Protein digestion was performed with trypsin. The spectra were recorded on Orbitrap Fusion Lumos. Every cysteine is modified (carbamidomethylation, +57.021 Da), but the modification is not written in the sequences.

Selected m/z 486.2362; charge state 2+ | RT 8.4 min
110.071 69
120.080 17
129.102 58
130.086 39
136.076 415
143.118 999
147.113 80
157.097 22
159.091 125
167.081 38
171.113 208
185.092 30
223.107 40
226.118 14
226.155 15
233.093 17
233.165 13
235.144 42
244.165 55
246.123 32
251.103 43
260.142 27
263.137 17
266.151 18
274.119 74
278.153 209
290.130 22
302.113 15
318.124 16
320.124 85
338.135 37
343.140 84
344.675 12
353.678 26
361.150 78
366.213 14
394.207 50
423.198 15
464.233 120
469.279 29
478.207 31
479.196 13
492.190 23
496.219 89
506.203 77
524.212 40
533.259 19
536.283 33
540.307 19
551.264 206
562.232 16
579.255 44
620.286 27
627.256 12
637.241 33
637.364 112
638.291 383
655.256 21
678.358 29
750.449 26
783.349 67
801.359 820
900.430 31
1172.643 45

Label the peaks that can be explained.
y_1 = 147.113; y_2 = 278.153; y_3 = 464.233; y_4 = 551.264; y_5 = 638.291; y_6 = 801.359; y_7 = 900.430; b_2 = 171.113; y_1-H2O = 129.102; y_1-NH3 = 130.086; y_2-H2O = 260.142; y_4-H2O = 533.259; y_5-H2O = 620.286; y_6-H2O = 783.349; a_2 = 143.118; internal-YS-CO = 223.107; internal-YS-H2O = 233.093; internal-VY-CO = 235.144; internal-SW-CO = 246.123; internal-YS = 251.103; internal-VY = 263.137; internal-SW = 274.119; internal-WM-CO = 290.130; internal-WM = 318.124; internal-YSS-H2O = 320.124; internal-YSS = 338.135; internal-SSW-H2O = 343.140; internal-SSW = 361.150; internal-SSWM = 492.190; internal-YSSW = 524.212; immonium Y = 136.076; immonium W = 159.091

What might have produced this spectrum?
AVYSSWMK
Match confidence: very high, 99%

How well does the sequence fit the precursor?
The theoretical value, m/z 486.2364, yields a relative error of -0.4 ppm.